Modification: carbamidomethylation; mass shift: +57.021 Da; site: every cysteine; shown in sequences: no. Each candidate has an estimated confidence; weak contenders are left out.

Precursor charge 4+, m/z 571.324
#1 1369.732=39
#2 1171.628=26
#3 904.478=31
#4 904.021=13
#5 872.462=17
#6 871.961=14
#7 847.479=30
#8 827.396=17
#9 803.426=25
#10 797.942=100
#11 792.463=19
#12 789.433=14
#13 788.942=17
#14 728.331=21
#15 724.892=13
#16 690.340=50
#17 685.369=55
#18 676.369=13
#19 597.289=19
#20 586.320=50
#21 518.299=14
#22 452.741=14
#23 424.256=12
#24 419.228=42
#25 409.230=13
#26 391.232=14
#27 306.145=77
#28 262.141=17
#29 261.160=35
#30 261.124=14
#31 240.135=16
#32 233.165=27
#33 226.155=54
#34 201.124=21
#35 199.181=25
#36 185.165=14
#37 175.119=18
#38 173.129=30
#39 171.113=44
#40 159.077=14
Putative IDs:
#1 GISAFLVPKPTPGLTLGNKEDK 0.90
PTMs: none
Molecular formula: C104H172N26O31
Calculated mass: 2281.2682 Da
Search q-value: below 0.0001
Protein: Short-chain specific acyl-CoA dehydrogenase, mitochondrial (NEMVEDRAFT_v1g179716, A7RMA8)
Observed mass: 2281.267 Da
Order not fixed by the main ion series: G1-I2, S3-F5, P8-K9, P10-T11, P12-L14, G17-E20, D21-K22
Assignments:
262.14	y2
690.34	y6
803.43	y7
904.48	y8
452.74	y8^2+
1171.63	y11
586.32	y11^2+
1369.73	y13
685.37	y13^2+
797.94	y15^2+
847.48	y16^2+
904.02	y17^2+
171.11	b2
676.37	y13-H2O^2+
788.94	y15-H2O^2+
789.43	y15-NH3^2+
240.14	b3-H2O
159.08	internal SA
173.13	internal IS-CO
201.12	internal IS
226.16	internal PK
233.17	internal FL-CO
261.16	internal FL
306.15	internal SAF
419.23	internal ISAF
424.26	internal PKPT

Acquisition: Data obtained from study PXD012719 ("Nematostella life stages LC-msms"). Taxon: Nematostella vectensis. Cleaved with trypsin. Fragment spectra were generated by HCD and measured on Q Exactive.